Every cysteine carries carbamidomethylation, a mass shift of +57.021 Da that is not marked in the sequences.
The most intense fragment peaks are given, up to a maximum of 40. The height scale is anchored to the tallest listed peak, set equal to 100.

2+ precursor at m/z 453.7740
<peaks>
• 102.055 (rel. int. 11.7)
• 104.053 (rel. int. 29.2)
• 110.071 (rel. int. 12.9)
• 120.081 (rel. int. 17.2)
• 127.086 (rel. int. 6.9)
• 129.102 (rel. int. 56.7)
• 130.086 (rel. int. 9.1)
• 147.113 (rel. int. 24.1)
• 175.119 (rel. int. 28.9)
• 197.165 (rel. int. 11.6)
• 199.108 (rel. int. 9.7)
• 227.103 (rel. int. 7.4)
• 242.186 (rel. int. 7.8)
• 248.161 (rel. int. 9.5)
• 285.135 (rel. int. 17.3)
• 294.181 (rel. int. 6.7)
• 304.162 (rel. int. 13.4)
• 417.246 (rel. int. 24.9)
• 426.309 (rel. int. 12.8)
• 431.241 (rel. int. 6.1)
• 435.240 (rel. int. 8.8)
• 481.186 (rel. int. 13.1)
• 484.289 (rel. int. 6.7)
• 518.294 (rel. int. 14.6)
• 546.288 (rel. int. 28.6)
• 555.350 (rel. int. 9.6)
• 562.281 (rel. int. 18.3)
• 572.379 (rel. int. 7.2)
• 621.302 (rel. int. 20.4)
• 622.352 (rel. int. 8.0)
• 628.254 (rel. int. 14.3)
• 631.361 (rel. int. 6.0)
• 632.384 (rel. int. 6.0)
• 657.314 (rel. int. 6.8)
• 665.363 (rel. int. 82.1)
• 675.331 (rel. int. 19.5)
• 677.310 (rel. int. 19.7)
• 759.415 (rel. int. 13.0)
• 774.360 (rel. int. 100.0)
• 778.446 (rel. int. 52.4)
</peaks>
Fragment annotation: 175.119 (y1+ +R), 304.162 (y2+ +E), 417.246 (y3+ +I), 518.294 (y4+ +T), 665.363 (y5+ +F), 778.446 (y6+ +L), 242.186 (b2+ +KL), 102.055 (imm(E)), 120.081 (imm(F))
Sequences that fit:
1. KLFTIER (confidence 99%)
Bonds covered: 6 of 6
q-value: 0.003
Precursor neutral mass: 905.533 Da

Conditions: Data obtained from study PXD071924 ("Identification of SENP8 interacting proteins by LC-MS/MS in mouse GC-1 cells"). The sample material stems from Mus musculus. Experimental condition: strain: GC-1 spermatogonial cell line; material: cell lysate; genotype: Flag-SENP8 overexpression; extract: anti-Flag immunoprecipitation, in-gel digest. The digestion used trypsin. These spectra were measured on Orbitrap Fusion Lumos. The peak lists were processed by MaxQuant, which moves fragments of known charge to their 1+ m/z.